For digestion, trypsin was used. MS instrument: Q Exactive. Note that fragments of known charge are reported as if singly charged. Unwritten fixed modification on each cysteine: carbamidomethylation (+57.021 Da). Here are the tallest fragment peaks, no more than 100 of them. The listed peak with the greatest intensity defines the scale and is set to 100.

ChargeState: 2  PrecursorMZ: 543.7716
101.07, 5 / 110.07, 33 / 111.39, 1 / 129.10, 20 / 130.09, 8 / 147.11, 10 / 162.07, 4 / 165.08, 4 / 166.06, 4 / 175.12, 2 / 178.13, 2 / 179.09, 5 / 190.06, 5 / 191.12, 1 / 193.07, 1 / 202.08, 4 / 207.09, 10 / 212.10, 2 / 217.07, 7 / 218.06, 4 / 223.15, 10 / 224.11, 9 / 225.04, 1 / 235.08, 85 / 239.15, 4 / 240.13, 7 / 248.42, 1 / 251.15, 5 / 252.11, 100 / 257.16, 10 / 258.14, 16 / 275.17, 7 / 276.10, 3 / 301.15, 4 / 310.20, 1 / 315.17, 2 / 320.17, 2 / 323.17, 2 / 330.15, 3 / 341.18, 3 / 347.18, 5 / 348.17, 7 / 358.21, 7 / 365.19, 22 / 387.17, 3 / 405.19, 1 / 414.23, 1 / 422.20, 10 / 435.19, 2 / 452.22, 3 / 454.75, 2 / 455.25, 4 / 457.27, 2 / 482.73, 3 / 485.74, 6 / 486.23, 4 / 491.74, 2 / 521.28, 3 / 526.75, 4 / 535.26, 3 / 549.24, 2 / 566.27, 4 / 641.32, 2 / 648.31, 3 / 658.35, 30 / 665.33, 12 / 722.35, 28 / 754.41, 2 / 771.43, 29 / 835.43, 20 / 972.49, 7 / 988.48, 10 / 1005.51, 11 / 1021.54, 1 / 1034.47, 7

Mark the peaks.
252.11 b2, 235.08 b2-NH3, 110.07 imm(H), 658.35 y6-CH4SO, 771.43 y7-CH4SO, 722.35 y6, 365.19 b3, 129.10 y1-H2O, 835.43 y7, 258.14 y2-NH3, 665.33 b6, 422.20 y3, 223.15 internal HI-CO, 147.11 y1, 257.16 y2-H2O, 224.11 a2, 130.09 y1-NH3, 972.49 y8, 275.17 y2, 348.17 b3-NH3, 358.21 y3-CH4SO, 251.15 internal HI, 101.07 imm(Q), 347.18 b3-H2O, 566.27 b5, 202.08 internal SN, 301.15 internal SNV, 521.28 y4, 648.31 b6-NH3, 276.10 internal M(+15.99)Q, 452.22 b4, 535.26 prec-NH3++, 315.17 internal ISN, 549.24 b5-NH3, 435.19 b4-NH3, 457.27 y4-CH4SO, 414.23 internal ISNV

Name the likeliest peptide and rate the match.
NHISNVM(+15.99)QK
Confidence: 0.99
Other possibilities: none in contention

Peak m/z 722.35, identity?
The signal at m/z 722.35 corresponds to y6, namely the last 6 residues (SNVMQK), charge 1+.